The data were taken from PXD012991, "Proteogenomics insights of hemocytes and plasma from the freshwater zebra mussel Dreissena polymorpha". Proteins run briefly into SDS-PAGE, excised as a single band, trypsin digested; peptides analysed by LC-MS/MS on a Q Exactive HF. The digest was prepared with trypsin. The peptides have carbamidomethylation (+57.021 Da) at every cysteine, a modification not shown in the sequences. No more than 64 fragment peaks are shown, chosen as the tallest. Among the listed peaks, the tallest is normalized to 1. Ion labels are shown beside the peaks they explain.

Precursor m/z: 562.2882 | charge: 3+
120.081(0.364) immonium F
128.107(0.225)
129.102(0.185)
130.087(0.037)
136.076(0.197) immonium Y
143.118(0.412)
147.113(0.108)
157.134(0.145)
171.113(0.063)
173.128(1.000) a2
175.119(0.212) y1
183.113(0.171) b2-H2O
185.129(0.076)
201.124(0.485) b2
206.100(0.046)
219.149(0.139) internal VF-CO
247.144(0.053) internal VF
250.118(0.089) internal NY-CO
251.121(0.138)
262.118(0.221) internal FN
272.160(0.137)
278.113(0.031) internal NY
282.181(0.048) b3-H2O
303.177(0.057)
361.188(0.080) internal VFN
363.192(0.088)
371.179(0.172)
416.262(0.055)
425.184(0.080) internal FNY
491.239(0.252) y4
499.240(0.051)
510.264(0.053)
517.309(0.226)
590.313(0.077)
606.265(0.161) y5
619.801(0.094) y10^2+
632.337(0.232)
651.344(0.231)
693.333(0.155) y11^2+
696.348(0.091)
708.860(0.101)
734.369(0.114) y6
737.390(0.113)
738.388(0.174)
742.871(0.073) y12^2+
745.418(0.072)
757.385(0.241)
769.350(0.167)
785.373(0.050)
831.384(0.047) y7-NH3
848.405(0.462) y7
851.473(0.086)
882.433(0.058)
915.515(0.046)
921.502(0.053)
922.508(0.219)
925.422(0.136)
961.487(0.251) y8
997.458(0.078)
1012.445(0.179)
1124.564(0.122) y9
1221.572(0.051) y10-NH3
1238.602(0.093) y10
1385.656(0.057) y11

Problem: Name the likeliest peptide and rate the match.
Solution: VTVFNYINKDMNAR
How sure: 0.99
Apparently also in the isolation window: LSGGDWFTSR (2+, m/z 563.27): 510.264 -> y4, 696.348 -> y5, 925.422 -> y8, 1012.445 -> y9